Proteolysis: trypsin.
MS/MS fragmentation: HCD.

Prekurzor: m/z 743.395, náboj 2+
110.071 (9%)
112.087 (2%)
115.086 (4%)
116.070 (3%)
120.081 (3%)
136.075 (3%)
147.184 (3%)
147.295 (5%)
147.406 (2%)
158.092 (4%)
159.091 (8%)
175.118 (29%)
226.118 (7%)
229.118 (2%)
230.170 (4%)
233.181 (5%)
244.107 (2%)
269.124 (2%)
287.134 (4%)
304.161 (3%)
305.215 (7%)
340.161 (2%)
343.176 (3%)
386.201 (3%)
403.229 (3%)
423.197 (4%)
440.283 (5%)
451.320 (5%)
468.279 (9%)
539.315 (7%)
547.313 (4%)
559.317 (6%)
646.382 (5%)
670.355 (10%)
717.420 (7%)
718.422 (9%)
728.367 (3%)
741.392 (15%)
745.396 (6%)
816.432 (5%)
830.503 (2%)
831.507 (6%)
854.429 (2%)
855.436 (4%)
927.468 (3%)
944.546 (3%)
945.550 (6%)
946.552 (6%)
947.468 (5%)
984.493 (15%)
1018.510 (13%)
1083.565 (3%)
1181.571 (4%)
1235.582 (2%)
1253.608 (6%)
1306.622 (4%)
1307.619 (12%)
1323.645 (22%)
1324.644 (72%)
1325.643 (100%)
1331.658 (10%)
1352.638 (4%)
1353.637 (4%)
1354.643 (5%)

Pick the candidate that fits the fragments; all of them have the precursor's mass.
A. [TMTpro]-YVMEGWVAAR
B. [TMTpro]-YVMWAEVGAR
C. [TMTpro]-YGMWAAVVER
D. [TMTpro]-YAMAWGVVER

Candidate D: [TMTpro]-YAMAWGVVER. Totals of matched b and y ions: 3 for A, 3 for B, 7 for C and 15 for D.

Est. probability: 99%
Peak identities:
ion	m/z
imm(R-NH3)	112.087
imm(Y)	136.075
y1-NH3	158.092
imm(W)	159.091
y1	175.118
y2-NH3	287.134
y2	304.161
intact tag	305.215
internal-WGV	343.176
y3-NH3	386.201
y3	403.229
a1	440.283
b1	468.279
b2	539.315
y5	559.317
b3	670.355
y6-NH3	728.367
b4	741.392
y6	745.396
y7	816.432
b5	927.468
y8	947.468
b6	984.493
y9	1018.510
b7	1083.565